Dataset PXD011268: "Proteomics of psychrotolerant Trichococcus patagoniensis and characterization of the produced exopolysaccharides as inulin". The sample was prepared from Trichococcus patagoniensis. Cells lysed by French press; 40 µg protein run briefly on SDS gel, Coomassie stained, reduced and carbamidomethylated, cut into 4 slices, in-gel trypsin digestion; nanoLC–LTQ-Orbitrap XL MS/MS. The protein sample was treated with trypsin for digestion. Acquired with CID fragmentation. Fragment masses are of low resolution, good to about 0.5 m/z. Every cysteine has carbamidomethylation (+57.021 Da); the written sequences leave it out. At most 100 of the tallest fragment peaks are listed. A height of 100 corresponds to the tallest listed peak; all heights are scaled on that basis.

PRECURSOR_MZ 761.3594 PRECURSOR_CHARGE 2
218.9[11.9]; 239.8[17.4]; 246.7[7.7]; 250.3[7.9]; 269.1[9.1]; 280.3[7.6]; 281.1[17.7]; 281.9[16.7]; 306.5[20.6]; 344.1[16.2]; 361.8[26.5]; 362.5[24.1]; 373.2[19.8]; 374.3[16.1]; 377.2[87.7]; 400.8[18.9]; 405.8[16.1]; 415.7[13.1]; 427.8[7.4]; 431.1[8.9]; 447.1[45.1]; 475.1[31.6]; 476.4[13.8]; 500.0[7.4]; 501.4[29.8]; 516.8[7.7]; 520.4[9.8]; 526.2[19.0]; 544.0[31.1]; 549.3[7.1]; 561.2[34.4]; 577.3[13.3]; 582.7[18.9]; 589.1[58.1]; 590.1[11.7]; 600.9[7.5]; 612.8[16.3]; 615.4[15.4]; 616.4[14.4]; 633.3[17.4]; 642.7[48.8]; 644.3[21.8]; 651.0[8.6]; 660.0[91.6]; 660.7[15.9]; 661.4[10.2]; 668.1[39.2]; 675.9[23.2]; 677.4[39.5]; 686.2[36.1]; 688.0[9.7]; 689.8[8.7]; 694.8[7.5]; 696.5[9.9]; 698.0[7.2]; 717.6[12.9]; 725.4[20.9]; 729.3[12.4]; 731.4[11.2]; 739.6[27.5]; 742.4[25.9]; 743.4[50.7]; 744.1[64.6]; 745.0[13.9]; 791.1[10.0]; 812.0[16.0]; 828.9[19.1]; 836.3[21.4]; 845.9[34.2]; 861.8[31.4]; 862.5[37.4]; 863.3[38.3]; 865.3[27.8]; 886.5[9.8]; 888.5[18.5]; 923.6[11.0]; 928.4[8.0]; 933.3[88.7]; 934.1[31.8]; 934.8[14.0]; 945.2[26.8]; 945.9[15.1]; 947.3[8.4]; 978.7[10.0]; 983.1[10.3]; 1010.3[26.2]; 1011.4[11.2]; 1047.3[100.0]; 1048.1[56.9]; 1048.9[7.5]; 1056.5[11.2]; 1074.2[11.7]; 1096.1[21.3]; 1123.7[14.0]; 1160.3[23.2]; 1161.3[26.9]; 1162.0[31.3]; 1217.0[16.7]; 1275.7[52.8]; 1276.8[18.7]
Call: M[Oxidation]VDLNAADVEAAMR - 0.99
Monoisotopic mass: 1520.6963 Da
Backbone bonds with an ion: 9 of 13
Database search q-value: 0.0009
Protein: Large ribosomal subunit protein uL11 (rplK, A0A2T5IJA7)
Residues: 113-126
Taxon: Trichococcus patagoniensis
Precursor neutral mass: 1520.704 Da
Residues whose order the peaks leave open: M1-V2, D8-V9, A12-R14
Interpreted peaks: 377.2 (y3), 791.1 (y7), 862.5 (y8), 933.3 (y9), 1047.3 (y10), 1160.3 (y11), 1275.7 (y12), 475.1 (b4), 589.1 (b5), 660.0 (b6), 945.2 (b9), 1074.2 (b10), 344.1 (b3-H2O), 218.9 (a2), 447.1 (a4), 561.2 (a5), 590.1 (b5 M+1), 934.1 (y9 M+1), 1276.8 (y12 M+1)